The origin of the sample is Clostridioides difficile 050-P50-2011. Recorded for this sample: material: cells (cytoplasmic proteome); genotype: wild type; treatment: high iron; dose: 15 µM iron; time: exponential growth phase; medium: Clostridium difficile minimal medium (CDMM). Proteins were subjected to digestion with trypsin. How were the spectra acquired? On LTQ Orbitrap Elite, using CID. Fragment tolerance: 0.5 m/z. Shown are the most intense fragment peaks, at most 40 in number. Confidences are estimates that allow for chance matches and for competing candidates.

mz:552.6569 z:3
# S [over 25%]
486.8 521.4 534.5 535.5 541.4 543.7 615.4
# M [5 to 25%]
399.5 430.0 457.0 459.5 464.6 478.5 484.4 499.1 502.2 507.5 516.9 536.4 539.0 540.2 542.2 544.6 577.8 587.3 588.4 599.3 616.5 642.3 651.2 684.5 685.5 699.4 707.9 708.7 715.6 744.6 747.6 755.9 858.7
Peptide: IKLESLNNEIELLK
Confidence: 99%
Chemical formula: C74H130N18O24; Calculated monoisotopic mass: 1654.9505 Da; Precursor mass error: -1.0 ppm; Share of listed intensity explained: 37%; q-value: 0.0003; Protein's organism: Clostridioides difficile; Observed mass: 1654.949 Da; Order not shown by the fragments: I1-K2, L3-E4, I10-K14
Annotated peaks: y5+ at 615.4, y6+ at 744.6, y7++ at 430.0, y8++ at 486.8, y9++ at 543.7, y12++ at 707.9, b4+ at 484.4, b6+ at 684.5, b8++ at 457.0, b9++ at 521.4, b10++ or y10-H2O++ at 577.8, y5+ M+1 at 616.5